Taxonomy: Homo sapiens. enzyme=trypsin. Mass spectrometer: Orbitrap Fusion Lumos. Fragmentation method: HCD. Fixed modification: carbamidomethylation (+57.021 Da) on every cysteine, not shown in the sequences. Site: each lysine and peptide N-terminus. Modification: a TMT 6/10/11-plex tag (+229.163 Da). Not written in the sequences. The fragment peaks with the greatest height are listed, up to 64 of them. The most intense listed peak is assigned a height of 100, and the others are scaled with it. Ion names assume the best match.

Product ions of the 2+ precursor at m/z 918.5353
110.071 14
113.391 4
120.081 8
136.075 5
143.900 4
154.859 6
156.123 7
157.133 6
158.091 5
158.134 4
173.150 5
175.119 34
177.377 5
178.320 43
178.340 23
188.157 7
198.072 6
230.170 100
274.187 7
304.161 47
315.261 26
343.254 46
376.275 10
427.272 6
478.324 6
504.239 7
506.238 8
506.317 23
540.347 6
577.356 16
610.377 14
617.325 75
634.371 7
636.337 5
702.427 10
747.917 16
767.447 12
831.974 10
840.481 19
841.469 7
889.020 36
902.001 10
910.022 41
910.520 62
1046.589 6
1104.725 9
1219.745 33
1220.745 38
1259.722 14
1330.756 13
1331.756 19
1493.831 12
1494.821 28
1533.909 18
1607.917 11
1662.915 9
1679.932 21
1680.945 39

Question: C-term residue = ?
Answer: R, arginine.

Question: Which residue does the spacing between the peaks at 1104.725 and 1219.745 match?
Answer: Observed 115.020, residue mass 115.027, matched to aspartate (D).

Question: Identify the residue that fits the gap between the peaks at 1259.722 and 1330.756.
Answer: Taking the difference yields 71.034, in agreement with alanine (A), residue mass 71.037.

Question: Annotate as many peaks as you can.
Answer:
- y(1) +R, 175.119
- y(2) +E, 304.161
- y(4) +AE, 504.239
- y(5) +L, 617.325
- y(9), 1259.722
- y(10) +A, 1330.756
- y(11) +Y, 1493.831
- b(1) +L, 343.254
- b(2) +Y, 506.317
- b(3) +A, 577.356
- b(4) +G, 634.371
- b(6) +LK, 1104.725
- b(7) +D, 1219.745
- b(7)^2, 610.377
- b(9)^2 +LA, 702.427
- y(1)-NH3, 158.091
- a(1), 315.261
- a(2), 478.324
- prec-NH3^2, 910.022
- imm(Y), 136.075
- cleaved tag, 230.170
- prec-NH3^2 M+1, 910.520
- b(7) M+1, 1220.745
- y(10) M+1, 1331.756

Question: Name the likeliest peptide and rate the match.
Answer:
1. LYAGLKDLAEER - 99%